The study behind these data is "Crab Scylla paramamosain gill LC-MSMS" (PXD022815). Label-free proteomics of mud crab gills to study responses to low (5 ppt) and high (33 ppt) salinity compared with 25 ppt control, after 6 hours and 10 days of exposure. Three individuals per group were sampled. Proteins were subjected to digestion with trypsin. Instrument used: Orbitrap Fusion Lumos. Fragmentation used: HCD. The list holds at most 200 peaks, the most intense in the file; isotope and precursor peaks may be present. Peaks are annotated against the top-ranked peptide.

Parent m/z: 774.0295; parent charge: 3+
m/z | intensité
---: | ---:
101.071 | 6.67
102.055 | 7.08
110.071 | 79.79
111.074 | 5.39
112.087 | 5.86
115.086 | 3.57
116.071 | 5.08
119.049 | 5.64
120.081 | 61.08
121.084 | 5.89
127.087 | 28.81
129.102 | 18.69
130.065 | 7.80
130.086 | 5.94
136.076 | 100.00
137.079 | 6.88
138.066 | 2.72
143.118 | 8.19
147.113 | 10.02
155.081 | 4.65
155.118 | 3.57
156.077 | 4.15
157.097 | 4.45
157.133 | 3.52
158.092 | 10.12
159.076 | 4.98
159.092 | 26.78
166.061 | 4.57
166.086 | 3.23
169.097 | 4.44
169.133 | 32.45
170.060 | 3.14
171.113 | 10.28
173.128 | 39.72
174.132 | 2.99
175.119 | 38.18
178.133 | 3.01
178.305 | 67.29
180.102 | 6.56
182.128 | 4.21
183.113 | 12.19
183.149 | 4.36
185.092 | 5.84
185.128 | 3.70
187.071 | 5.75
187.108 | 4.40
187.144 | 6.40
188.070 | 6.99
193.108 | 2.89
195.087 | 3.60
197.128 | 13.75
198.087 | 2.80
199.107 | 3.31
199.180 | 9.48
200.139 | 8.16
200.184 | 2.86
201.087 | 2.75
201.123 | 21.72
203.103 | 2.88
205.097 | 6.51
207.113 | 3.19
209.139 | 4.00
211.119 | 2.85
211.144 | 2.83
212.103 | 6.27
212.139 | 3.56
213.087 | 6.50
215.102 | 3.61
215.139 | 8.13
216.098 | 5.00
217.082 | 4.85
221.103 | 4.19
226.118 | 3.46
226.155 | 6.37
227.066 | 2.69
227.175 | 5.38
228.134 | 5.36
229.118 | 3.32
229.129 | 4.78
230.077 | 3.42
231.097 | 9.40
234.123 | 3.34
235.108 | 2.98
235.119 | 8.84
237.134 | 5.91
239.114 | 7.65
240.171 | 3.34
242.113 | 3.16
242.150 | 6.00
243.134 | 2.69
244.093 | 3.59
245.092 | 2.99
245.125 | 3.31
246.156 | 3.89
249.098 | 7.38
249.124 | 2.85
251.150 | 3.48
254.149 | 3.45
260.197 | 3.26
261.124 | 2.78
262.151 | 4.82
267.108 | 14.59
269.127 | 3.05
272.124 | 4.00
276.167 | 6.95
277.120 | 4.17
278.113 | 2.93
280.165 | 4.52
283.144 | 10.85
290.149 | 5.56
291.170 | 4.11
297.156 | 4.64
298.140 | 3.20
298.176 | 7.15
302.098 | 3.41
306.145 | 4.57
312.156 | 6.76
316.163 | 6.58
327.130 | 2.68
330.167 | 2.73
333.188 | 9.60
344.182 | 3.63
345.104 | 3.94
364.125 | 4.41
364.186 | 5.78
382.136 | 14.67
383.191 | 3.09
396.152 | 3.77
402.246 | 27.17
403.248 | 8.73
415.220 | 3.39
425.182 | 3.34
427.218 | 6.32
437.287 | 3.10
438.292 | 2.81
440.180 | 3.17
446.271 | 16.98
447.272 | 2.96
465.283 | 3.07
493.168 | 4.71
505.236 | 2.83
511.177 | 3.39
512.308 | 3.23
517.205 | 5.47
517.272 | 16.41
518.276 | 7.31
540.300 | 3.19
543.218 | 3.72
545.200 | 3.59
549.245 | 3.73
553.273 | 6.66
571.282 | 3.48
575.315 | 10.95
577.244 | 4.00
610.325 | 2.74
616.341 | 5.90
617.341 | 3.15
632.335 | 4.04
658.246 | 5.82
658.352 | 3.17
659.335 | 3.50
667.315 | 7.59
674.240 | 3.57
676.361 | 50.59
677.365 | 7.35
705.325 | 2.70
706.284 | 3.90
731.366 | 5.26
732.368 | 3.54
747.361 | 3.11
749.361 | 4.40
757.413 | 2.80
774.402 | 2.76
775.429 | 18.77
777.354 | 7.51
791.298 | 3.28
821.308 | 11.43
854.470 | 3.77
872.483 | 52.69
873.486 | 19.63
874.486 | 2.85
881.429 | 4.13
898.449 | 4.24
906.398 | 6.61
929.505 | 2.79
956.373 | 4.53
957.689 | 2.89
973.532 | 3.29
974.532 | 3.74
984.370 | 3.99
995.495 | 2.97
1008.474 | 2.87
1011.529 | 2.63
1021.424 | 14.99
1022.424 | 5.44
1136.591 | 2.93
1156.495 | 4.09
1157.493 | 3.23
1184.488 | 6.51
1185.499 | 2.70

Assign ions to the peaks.
Imm-E: 102.055
Imm-H: 110.071
Imm-H 13C: 111.074
Imm-R-NH3: 112.087
Imm-F: 120.081
Imm-F 13C: 121.084
Imm-Y: 136.076
Imm-Y 13C: 137.079
LA-CO internal: 157.133
y1-NH3: 158.092
AS internal: 159.076
PV-CO internal: 169.133
TP-CO internal: 171.113
a2: 173.128
a2 13C: 174.132
y1: 175.119
b2-H2O: 183.113
LA internal: 185.128
PV internal: 197.128
TP internal: 199.107
b2: 201.123
TE-CO internal: 203.103
TE-H2O internal: 213.087
EL-CO internal: 215.139
TE internal: 231.097
EH-CO internal: 239.114
EL internal: 243.134
y2-NH3: 245.125
EH-H2O internal: 249.098
FE-CO internal: 249.124
y2: 262.151
EH internal: 267.108
FE internal: 277.120
TPV-H2O internal: 280.165
TPV internal: 298.176
y3-NH3: 316.163
y6-NH3(2+): 330.167
y3: 333.188
TEL internal: 344.182
HED-H2O internal: 364.125
b3: 364.186
HED internal: 382.136
EHE internal: 396.152
TELA internal: 415.220
PVTE internal: 427.218
YFE internal: 440.180
y4: 446.271
y4 13C: 447.272
EHED internal: 511.177
PVTEL internal: 540.300
FEHE internal: 543.218
HEDY internal: 545.200
y5: 575.315
YFEH internal: 577.244
y6-H2O: 658.352
y6-NH3: 659.335
y6: 676.361
y6 13C: 677.365
a6: 749.361
y7-H2O: 757.413
b6: 777.354
y8-H2O: 854.470
y8: 872.483
y8 13C: 873.486
y8 13C2: 874.486
b7: 906.398
y9: 973.532
y9 13C: 974.532
b8: 1021.424
b8 13C: 1022.424
y10: 1136.591
a9: 1156.495
a9 13C: 1157.493
b9: 1184.488
b9 13C: 1185.499

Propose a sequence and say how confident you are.
SIYFEHEDYYTPVTELASR (high)

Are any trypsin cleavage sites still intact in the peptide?
There are none.

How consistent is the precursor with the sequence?
Calc. m/z 774.0305, error -1.2 ppm.